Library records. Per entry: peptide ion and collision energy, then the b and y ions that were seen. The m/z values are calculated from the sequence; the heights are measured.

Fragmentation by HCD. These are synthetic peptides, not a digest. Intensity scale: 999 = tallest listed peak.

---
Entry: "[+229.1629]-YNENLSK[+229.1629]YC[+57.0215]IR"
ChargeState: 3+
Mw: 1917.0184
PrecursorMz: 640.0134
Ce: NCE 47
mz: [750.36, 636.32, 393.23, 507.28, 175.12, 863.45, 950.48, 1055.59, 288.20, 448.23, 641.86, 528.30, 968.55, 611.30, 484.78, 584.84, 763.40, 1282.71, 1411.76]
h: [999, 849, 799, 719, 260, 190, 180, 140, 100, 80, 80, 70, 70, 60, 50, 50, 50, 50, 20]
annotation: ["b(4)", "b(3)", "b(1)", "b(2)", "y(1)", "b(5)", "b(6)", "y(6)", "y(2)", "y(3)", "y(8)^2", "y(6)^2", "y(5)", "y(4)", "y(5)^2", "y(7)^2", "y(10)^2", "y(8)", "y(9)"]

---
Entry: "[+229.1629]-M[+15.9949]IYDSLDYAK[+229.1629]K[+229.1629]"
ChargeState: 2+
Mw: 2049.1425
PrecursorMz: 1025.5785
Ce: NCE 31
mz: [967.63, 641.89, 376.28, 1282.78, 768.38, 377.21, 1083.52, 733.53, 804.57, 1082.66, 837.94, 490.29, 653.35, 1560.87]
h: [999, 809, 689, 529, 480, 430, 310, 290, 280, 270, 220, 180, 120, 110]
annotation: ["y(4)", "y(7)^2", "y(1)", "y(7)", "b(4)", "b(1)", "b(7)", "y(2)", "y(3)", "y(5)", "b(10)^2", "b(2)", "b(3)", "y(9)"]

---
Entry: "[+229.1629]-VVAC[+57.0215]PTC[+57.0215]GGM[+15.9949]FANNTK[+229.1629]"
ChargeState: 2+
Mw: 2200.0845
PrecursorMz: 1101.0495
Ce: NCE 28
mz: [659.37, 499.34, 428.31, 329.24, 376.28, 1542.72, 705.41, 591.37, 771.87, 477.32, 857.48, 776.45, 1070.55, 923.51, 1017.51, 851.88, 1773.79, 1074.53, 1344.62, 1131.55, 1184.59]
h: [999, 749, 649, 629, 310, 260, 180, 170, 170, 160, 150, 140, 140, 120, 110, 100, 90, 80, 70, 60, 60]
annotation: ["b(4)", "b(3)", "b(2)", "b(1)", "y(1)", "y(12)", "y(4)", "y(3)", "y(12)^2", "y(2)", "b(6)", "y(5)", "y(7)", "y(6)", "b(7)", "y(13)^2", "y(14)", "b(8)", "y(10)", "b(9)", "y(9)"]

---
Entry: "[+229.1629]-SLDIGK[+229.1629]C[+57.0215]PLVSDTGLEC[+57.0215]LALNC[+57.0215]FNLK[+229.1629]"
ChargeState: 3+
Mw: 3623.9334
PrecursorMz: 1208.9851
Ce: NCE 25
mz: [1208.67, 1244.66, 872.49, 1301.21, 771.46, 1024.54, 1072.59, 1137.63, 376.28, 545.31, 910.50, 1008.07, 1152.60, 1358.23, 603.40, 1481.78, 1540.82, 1625.34]
h: [999, 70, 60, 50, 40, 40, 40, 40, 20, 20, 20, 20, 20, 20, 10, 10, 10, 10]
annotation: ["y(8)", "b(19)^2", "b(12)^2", "b(20)^2", "b(10)^2", "y(6)", "b(16)^2", "y(7)", "y(1)", "b(3)", "y(5)", "b(15)^2", "b(17)^2", "b(21)^2", "y(3)", "y(10)", "y(23)^2", "b(25)^2"]

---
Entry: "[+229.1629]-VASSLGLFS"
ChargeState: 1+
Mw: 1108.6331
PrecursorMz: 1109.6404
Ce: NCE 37
mz: [744.45, 574.34, 329.24, 487.31, 400.28, 687.42, 857.53, 1004.60, 253.12]
h: [999, 899, 719, 609, 589, 360, 260, 60, 40]
annotation: ["b(6)", "b(4)", "b(1)", "b(3)", "b(2)", "b(5)", "b(7)", "b(8)", "y(2)"]

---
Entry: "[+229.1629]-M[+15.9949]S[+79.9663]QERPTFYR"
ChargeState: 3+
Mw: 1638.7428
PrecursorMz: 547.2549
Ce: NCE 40
mz: [683.35, 175.12, 548.78, 420.23, 485.25, 342.18, 586.30, 338.18, 484.75, 377.21]
h: [999, 829, 350, 320, 280, 220, 210, 100, 90, 60]
annotation: ["y(5)", "y(1)", "y(8)^2", "y(6)^2", "y(3)", "y(5)^2", "y(4)", "y(2)", "y(7)^2", "b(1)"]

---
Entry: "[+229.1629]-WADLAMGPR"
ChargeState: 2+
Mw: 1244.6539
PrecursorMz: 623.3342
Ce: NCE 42
mz: [602.31, 644.35, 786.43, 715.40, 175.12, 416.25, 830.42, 329.19, 272.17, 487.29, 460.23, 531.27, 917.48, 974.50, 759.38]
h: [999, 889, 480, 400, 270, 220, 220, 150, 140, 120, 90, 80, 80, 80, 60]
annotation: ["b(3)", "y(6)", "b(5)", "b(4)", "y(1)", "b(1)", "y(8)", "y(3)", "y(2)", "b(2)", "y(4)", "y(5)", "b(6)", "b(7)", "y(7)"]

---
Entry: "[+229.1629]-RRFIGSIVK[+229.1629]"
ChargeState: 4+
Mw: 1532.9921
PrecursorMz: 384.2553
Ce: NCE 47
mz: [376.28, 475.34, 345.22, 430.28, 271.69, 401.77, 386.27, 473.79, 181.46, 193.64, 287.19, 859.55, 230.49, 542.37]
h: [999, 230, 110, 110, 90, 90, 60, 40, 30, 20, 20, 20, 10, 10]
annotation: ["y(1)", "y(2)", "b(3)^2", "b(5)^2", "b(2)^2", "b(4)^2", "b(1)", "b(6)^2", "b(2)^3", "b(1)^2", "b(5)^3", "b(5)", "b(3)^3", "b(2)"]

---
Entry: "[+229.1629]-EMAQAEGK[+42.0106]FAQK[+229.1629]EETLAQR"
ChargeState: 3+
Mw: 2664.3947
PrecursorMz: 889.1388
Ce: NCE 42
mz: [359.21, 175.12, 490.25, 561.29, 689.35, 588.35, 760.39, 717.39, 374.21, 487.30, 846.43, 946.45, 303.18, 888.99, 1402.79, 1116.56, 1263.62, 1203.69, 1549.85, 1331.75, 701.90, 1088.58]
h: [999, 699, 599, 569, 559, 300, 300, 230, 180, 150, 150, 140, 90, 80, 80, 70, 70, 60, 60, 50, 40, 40]
annotation: ["b(1)", "y(1)", "b(2)", "b(3)", "b(4)", "y(5)", "b(5)", "y(6)", "y(3)", "y(4)", "y(7)", "b(7)", "y(2)", "y(13)^2", "y(10)", "b(8)", "b(9)", "y(8)", "y(11)", "y(9)", "y(10)^2", "y(17)^2"]

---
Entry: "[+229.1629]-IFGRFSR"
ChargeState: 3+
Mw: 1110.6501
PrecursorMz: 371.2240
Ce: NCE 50
mz: [175.12, 343.25, 262.15, 409.22, 490.32, 547.34, 385.21, 311.67]
h: [999, 719, 430, 270, 110, 50, 30, 20]
annotation: ["y(1)", "b(1)", "y(2)", "y(3)", "b(2)", "b(3)", "y(6)^2", "y(5)^2"]

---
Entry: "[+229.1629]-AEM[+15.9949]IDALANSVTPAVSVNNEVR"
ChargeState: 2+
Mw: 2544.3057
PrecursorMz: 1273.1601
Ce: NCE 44
mz: [430.25, 301.21, 175.12, 274.19, 1084.57, 805.40, 817.42, 876.43, 577.29, 631.32, 1740.92, 517.27, 730.38, 1185.62, 1556.80, 916.48, 1284.69, 1371.72, 989.52, 1485.77, 690.37, 987.52, 1669.89, 403.23, 1174.60]
h: [999, 562, 375, 362, 325, 137, 112, 100, 87, 87, 87, 75, 75, 75, 75, 62, 62, 62, 50, 50, 25, 25, 25, 12, 12]
annotation: ["b(2)", "b(1)", "y(1)", "y(2)", "y(10)", "b(5)", "y(7)", "b(6)", "b(3)", "y(5)", "y(17)", "y(4)", "y(6)", "y(11)", "y(15)", "y(8)", "y(12)", "y(13)", "b(7)", "y(14)", "b(4)", "y(9)", "y(16)", "y(3)", "b(9)"]